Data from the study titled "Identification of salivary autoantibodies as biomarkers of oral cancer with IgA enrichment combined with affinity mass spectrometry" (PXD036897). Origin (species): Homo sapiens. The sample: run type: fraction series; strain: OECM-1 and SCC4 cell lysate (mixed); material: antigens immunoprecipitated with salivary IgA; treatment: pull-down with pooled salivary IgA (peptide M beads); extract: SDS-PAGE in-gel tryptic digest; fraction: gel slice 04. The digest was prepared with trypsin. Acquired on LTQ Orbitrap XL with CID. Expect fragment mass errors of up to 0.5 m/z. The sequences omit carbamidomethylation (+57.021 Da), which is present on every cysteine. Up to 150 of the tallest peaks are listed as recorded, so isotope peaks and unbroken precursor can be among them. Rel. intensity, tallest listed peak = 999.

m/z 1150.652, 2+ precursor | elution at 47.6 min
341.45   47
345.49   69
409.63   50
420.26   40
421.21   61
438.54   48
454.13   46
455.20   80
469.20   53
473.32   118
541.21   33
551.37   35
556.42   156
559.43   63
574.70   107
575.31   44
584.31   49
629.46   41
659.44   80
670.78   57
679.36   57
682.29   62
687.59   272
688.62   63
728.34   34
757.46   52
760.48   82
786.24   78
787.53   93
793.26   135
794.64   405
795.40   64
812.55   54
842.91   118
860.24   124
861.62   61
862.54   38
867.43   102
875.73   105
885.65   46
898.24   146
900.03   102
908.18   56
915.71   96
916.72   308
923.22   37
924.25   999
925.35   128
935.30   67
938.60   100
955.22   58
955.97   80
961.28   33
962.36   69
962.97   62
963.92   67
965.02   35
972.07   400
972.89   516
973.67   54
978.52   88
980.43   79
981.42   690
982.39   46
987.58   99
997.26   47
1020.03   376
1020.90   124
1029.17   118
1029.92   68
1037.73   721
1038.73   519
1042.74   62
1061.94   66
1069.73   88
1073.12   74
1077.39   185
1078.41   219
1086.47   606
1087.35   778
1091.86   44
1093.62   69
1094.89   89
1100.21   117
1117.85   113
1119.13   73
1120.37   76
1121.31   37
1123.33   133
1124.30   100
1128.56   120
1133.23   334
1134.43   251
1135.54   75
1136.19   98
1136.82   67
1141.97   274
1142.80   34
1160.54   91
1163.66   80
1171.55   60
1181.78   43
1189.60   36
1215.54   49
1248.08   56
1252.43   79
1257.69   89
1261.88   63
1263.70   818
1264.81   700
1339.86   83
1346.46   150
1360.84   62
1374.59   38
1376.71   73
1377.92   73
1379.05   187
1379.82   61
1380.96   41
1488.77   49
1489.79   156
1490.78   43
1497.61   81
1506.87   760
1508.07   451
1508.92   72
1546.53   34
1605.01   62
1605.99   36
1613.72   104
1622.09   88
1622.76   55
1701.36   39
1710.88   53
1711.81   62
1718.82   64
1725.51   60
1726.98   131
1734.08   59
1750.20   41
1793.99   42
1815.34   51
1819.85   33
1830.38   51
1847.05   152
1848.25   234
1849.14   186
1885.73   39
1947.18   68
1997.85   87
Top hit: ILLNPQDKDGSFSVVITGLRK [99%]
Monoisotopic mass: 2299.2900 Da
Share of listed intensity explained: 40%
Bond coverage: 13 of 20
Source protein: Polymeric immunoglobulin receptor (PIGR, P01833)
Location: 297-317
Organism: Homo sapiens
Observed mass: 2299.289 Da
Explained peaks:
y4: 473.32
y5-18: 556.42
y5: 574.70
y6: 687.59
y6+i: 688.62
b7: 794.64
y16(2+): 875.73
y8: 885.65
y17(2+): 924.25
y9: 972.89
y18(2+): 981.42
b9: 1037.73
b9+i: 1038.73
p-18(2+): 1141.97
b11-18: 1163.66
b11: 1181.78
y12: 1263.70
y12+i: 1264.81
y13-18: 1360.84
y13: 1379.05
y14: 1506.87
y15-17: 1605.01
y15-17+i: 1605.99
y15: 1622.09
b16: 1726.98
y16: 1750.20
y17: 1847.05